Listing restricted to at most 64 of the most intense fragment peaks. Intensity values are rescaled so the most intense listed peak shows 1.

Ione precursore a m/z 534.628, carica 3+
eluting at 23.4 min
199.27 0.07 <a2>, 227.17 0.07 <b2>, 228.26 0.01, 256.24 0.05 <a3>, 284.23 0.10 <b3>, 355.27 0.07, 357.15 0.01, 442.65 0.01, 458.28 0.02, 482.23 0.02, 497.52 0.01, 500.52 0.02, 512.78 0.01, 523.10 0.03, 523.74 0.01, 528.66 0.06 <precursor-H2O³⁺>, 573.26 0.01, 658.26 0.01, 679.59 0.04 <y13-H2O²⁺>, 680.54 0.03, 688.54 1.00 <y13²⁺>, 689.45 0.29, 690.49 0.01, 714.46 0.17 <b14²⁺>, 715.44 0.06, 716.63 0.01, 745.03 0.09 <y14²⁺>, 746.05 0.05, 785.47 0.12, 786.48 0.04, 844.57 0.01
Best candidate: ILGEKPGSTC[+57.0215]TGLIR (0.99)
Modifications: carbamidomethylation on C10
Cleavages seen: 4 of 14
Observed mass: 1600.862 Da
Residues the ladder does not order: E4-I14

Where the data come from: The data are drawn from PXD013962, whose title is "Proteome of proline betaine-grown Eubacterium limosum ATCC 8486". Sample species: Eubacterium limosum. The sample: strain: ATCC 8486; material: cells; medium: defined medium with 50 mM proline betaine; treatment: growth substrate proline betaine. Proteolytic enzyme: trypsin. Spectra from Orbitrap Fusion. MS2 resolution: low (0.5 m/z tolerance).